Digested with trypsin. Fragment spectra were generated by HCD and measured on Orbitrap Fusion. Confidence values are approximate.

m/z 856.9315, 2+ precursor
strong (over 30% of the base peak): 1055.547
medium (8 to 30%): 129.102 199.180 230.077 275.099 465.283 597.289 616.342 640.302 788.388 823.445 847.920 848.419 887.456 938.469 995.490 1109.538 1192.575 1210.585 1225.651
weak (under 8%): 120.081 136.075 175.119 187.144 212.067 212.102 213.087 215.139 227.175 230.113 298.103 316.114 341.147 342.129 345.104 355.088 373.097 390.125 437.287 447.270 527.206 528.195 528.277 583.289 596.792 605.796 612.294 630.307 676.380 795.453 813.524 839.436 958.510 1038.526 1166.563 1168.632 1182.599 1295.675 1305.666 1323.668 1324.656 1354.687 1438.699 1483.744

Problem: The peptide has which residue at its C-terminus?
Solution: Arginine (R)

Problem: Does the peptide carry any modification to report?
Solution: No modifications to list.

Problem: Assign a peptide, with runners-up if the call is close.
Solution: QTEEGLPAVGDEQLAR (0.99)

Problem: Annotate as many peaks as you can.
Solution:
175.119 y(1)
212.102 b(2)-H2O
213.087 b(2)-NH3
230.113 b(2)
298.103 int EEG-H2O
316.114 int EEG
341.147 b(3)-H2O
342.129 b(3)-NH3
527.206 b(5)-H2O
528.195 b(5)-NH3
528.277 y(10)++
616.342 y(5)
788.388 y(7)
847.920 p-H2O++
848.419 p-NH3++
887.456 y(8)
1038.526 y(10)-NH3
1055.547 y(10)
1168.632 y(11)
1225.651 y(12)
1354.687 y(13)
1483.744 y(14)

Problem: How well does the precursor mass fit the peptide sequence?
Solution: By calculation the m/z is 856.9261, which means an error of +6.3 ppm.

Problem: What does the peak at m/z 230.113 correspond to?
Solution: The signal at m/z 230.113 is annotated b(2): the first 2 residues (QT), charge 1+.